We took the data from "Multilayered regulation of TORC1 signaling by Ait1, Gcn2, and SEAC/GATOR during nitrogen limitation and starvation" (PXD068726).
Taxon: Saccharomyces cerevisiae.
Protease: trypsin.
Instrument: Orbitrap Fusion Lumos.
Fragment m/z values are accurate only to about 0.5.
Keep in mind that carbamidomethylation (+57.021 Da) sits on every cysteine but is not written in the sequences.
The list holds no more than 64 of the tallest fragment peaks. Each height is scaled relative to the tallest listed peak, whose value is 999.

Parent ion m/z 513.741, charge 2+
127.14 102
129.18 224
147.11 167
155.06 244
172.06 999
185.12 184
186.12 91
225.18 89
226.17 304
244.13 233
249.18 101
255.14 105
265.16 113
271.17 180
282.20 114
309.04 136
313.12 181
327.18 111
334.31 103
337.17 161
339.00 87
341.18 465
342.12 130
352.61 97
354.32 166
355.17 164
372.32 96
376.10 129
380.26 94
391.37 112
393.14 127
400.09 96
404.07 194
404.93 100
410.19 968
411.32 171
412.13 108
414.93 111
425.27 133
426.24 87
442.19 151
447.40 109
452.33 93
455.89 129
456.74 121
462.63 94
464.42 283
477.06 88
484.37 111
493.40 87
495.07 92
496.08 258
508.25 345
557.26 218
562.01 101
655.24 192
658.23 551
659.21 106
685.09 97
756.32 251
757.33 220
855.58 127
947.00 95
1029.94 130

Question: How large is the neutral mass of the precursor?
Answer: Computed: 1025.467 Da. Method: (m/z − 1.00728) × 2.

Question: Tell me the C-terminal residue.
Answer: Lysine, symbol K.

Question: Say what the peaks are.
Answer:
* 147.11 = y(1)
* 155.06 = b(2)-NH3
* 172.06 = b(2)
* 226.17 = y(2)-H2O
* 244.13 = y(2)
* 271.17 = b(3)
* 313.12 = y(3)-H3PO4
* 372.32 = b(4)
* 393.14 = y(3)-H2O
* 410.19 = y(4)-H3PO4
* 411.32 = y(4)-H3PO4 13C
* 508.25 = y(4)
* 557.26 = y(5)-H3PO4
* 655.24 = y(5)
* 658.23 = y(6)-H3PO4
* 659.21 = y(6)-H3PO4 13C
* 756.32 = y(6)

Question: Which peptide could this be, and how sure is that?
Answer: GNVTFPS[Phospho]PK [99%]